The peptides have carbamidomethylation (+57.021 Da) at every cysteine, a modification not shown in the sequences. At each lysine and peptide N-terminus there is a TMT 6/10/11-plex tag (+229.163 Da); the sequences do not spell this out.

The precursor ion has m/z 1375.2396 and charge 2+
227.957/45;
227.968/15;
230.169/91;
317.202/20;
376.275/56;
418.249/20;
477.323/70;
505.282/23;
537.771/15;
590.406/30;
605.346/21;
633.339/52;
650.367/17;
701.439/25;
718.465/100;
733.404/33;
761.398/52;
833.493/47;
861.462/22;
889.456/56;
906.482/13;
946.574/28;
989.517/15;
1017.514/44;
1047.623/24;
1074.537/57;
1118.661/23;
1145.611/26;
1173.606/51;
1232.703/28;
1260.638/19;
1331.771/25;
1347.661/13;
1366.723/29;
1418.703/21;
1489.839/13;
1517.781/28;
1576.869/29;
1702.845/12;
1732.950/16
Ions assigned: 230.17 is tag ion; 317.20 is b1; 376.28 is y1; 418.25 is b2; 477.32 is y2; 505.28 is b3; 590.41 is y3; 605.35 is a4; 633.34 is b4; 701.44 is y4-NH3; 718.47 is y4; 733.40 is a5; 761.40 is b5; 833.49 is y5; 861.46 is a6; 889.46 is b6; 946.57 is y6; 989.52 is a7; 1017.51 is b7; 1047.62 is y7; 1074.54 is b8; 1118.66 is y8; 1145.61 is a9; 1173.61 is b9; 1232.70 is y9; 1260.64 is b10; 1331.77 is y10; 1347.66 is b11; 1366.72 is precursor-NH3++; 1418.70 is b12; 1489.84 is y12; 1517.78 is b13; 1576.87 is y13; 1702.85 is b15; 1732.95 is y15
Sequences that fit:
* STSQQQQGVSSAVNATIDQLTK | 99%
Modifications: only the fixed ones; Chemical formula: C109[13C]8H199N31[15N]2O42; Error: -0.5 ppm; Cleavages seen: 21 of 21; Protein match: Protein lingerer (lig, Q86S05); Protein positions: 672-693; Organism: Drosophila melanogaster; Order not shown by the fragments: none

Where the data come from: The sample was obtained from Drosophila melanogaster. Conditions of this sample: material: embryos; time: 18-24 h after egg laying; extract: anti-HA immunoprecipitation; mixed conditions: BRWD3-HA IP and Oregon-R control IP, 3 replicates each. Peptides were generated by digestion with trypsin. The instrument in this experiment was Orbitrap Fusion; ions were fragmented by HCD.